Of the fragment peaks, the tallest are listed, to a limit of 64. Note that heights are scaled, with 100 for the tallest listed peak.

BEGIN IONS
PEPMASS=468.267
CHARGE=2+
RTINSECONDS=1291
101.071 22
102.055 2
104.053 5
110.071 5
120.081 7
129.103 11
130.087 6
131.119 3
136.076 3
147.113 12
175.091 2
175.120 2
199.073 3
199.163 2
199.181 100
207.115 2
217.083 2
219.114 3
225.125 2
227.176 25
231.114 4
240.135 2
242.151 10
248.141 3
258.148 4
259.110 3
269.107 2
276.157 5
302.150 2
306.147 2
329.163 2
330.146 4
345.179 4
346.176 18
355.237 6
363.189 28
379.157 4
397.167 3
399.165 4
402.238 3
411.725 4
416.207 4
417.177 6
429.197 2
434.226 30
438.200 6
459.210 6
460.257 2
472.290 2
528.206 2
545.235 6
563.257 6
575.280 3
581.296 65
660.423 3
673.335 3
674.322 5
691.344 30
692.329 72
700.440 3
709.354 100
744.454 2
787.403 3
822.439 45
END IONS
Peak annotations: 709.354 is y6, 199.181 is a2, 692.329 is y6-NH3, 581.296 is y5, 822.439 is y7, 691.344 is y6-H2O, 434.226 is y4, 363.189 is y3, 227.176 is b2, 101.071 is immonium Q, 346.176 is y6-H2O++, 147.113 is y1, 129.103 is y1-H2O, 242.151 is internal LQ, 120.081 is immonium F, 130.087 is y1-NH3, 355.237 is b3, 276.157 is y2, 258.148 is y2-H2O, 345.179 is y3-H2O, 411.725 is y7++, 199.073 is internal SE-H2O, 219.114 is internal FA, 460.257 is internal LQFA, 102.055 is immonium E, 217.083 is internal SE, 306.147 is internal FAS
ID: LLQFASEK [secure]
Modified residues: none | Theoretical neutral mass: 934.5124 Da | Explained intensity: 83% | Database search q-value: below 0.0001 | Protein: Translation initiation factor 2 subunit alpha (aIF2 alpha, Q6LWK2) | Neutral mass: 934.519 Da

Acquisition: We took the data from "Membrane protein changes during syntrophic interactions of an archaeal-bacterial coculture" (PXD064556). The study's record names Nitratidesulfovibrio vulgaris str. Hildenborough and Methanococcus maripaludis S2. Enzyme: trypsin. Peptides were fragmented with HCD and the spectra were recorded on Orbitrap Exploris 480.